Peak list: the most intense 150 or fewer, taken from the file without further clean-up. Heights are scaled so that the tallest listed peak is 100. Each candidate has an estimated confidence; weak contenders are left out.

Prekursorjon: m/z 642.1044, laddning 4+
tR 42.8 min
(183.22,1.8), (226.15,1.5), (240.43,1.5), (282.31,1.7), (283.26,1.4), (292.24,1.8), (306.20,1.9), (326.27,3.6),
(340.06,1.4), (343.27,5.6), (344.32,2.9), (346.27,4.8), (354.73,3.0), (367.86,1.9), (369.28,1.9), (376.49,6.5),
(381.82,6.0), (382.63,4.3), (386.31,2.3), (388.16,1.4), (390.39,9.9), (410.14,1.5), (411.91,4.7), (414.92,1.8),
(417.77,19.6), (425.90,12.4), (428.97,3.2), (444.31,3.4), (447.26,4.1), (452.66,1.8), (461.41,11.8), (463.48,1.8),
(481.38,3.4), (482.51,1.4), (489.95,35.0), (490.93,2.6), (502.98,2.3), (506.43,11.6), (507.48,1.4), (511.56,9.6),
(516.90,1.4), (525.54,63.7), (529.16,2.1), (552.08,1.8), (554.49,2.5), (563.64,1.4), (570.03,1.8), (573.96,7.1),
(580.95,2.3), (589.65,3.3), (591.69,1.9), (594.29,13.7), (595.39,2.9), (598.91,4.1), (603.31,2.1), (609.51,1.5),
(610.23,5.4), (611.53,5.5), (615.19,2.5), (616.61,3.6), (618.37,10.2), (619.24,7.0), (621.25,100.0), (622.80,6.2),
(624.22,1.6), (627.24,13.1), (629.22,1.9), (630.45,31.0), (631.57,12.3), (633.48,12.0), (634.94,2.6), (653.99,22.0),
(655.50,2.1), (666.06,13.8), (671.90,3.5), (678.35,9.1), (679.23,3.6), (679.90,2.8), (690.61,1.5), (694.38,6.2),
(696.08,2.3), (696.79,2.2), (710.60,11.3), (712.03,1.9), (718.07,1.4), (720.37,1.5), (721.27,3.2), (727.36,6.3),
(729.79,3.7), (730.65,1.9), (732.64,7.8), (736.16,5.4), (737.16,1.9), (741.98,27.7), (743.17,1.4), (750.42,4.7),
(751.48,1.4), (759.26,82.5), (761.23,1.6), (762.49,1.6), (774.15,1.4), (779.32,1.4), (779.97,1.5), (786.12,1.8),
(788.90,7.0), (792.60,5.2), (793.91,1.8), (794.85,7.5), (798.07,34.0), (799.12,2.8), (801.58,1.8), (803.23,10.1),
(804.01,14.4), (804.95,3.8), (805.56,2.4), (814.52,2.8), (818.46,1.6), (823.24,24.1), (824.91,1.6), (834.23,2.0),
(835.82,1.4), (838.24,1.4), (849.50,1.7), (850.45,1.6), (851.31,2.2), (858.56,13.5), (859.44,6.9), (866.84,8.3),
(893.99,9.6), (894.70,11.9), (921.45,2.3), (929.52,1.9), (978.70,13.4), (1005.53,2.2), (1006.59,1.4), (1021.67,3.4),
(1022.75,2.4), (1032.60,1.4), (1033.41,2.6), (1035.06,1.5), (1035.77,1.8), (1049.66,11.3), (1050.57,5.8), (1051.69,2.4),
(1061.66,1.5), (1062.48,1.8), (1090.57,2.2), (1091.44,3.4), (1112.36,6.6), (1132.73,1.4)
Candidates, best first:
1) [TMT6plex]-RPQPAAAGAPLAGAGSERPTHPAR	99%
Share of listed intensity explained: 50%; Source protein: Uncharacterized protein (PAPYR_3431, A0ABQ8UPL8); Residues: 383-406; Species: Paratrimastix pyriformis
Fragment assignments:
- 759.26: y15(2+)
- 525.54: b9(2+)
- 489.95: b8(2+)
- 798.07: b23(3+)
- 630.45: b11(2+) or b18(3+)
- 741.98: b21(3+)
- 823.24: y17(2+)
- 653.99: y13(2+)
- 417.77: y7(2+)
- 666.06: b12(2+)
- 594.29: b3-17
- 858.56: y18(2+)
- 978.70: b8
- 425.90: b6(2+)
- 461.41: b7(2+)
- 506.43: y15(3+)
- 1049.66: b9
- 710.60: y14(2+)
- 618.37: y12(2+)
- 390.39: b5(2+)
- 893.99: y19(2+)
- 678.35: y6
- 866.84: b17(2+)
- 343.27: y3
- 679.23: y6 13C
- 595.39: b3-17 13C
- 921.45: b7
- 386.31: b1

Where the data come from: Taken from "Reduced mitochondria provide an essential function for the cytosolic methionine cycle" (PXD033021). Sample from Paratrimastix pyriformis. The sample: material: cells; tmt channels: differential centrifugation subcellular fractions (LOPIT). Peptides were produced with trypsin as the protease. Peptides were fragmented with CID and the spectra were recorded on Orbitrap Fusion. MS2 resolution: low (0.5 m/z tolerance).